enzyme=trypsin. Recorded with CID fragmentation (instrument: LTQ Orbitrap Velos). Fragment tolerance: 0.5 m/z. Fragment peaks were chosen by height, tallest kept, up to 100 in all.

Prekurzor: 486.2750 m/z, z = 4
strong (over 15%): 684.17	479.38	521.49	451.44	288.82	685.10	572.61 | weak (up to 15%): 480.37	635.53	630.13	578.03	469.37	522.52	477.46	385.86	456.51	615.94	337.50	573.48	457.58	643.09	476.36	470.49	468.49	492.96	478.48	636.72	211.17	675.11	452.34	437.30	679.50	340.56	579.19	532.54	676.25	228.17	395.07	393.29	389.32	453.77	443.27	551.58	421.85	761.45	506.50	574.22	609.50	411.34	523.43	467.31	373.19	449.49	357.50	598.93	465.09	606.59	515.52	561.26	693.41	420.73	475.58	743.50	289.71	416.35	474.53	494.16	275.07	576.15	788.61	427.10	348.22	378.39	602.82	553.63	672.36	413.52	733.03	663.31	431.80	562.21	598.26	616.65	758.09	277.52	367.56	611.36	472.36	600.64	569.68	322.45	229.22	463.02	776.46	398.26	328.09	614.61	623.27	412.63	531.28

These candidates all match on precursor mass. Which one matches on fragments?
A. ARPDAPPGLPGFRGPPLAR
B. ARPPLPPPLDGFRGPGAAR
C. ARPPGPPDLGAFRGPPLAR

Answer: C, ARPPGPPDLGAFRGPPLAR.

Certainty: 99%
Matched peaks:
211.17 b2-NH3
288.82 b6^2
385.86 y11^3 or b8-H2O^2
451.44 b9^2
456.51 y13^3 or y4
479.38 b5
480.37 b5+i
492.96 y9^2
521.49 y10^2
572.61 y17^3
578.03 y11^2
635.53 y12^2
684.17 y13^2